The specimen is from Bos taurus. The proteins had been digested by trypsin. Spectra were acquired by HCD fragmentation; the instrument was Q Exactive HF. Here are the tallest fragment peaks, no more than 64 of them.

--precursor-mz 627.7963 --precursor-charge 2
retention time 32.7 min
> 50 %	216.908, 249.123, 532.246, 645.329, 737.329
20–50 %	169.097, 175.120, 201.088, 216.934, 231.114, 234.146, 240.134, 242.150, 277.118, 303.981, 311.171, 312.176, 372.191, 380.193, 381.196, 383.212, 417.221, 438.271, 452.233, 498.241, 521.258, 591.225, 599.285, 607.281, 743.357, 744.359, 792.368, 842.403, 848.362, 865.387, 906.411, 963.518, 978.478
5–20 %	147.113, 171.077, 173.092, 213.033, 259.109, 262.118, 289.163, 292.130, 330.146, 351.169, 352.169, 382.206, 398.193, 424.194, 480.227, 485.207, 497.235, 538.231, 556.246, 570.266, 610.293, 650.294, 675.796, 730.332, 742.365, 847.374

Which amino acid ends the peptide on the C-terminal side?
That is lysine (K).

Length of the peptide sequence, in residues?
11 amino acid residues.

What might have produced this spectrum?
* EFLQSESAESK (very strong, 99%)

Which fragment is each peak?
147.113: y1
234.146: y2
521.258: y5
650.294: y6
737.329: y7
865.387: y8
978.478: y9
277.118: b2
847.374: y8-H2O
848.362: y8-NH3
424.194: y8-H2O++
259.109: b2-H2O
372.191: b3-H2O
249.123: a2
Looks chimeric with: EAFNM(+15.99)IDQNR [z=2] - y1 175.120, b2 201.088, y2 289.163, y3 417.221, y4 532.246, y5 645.329, y6 792.368, y7 906.411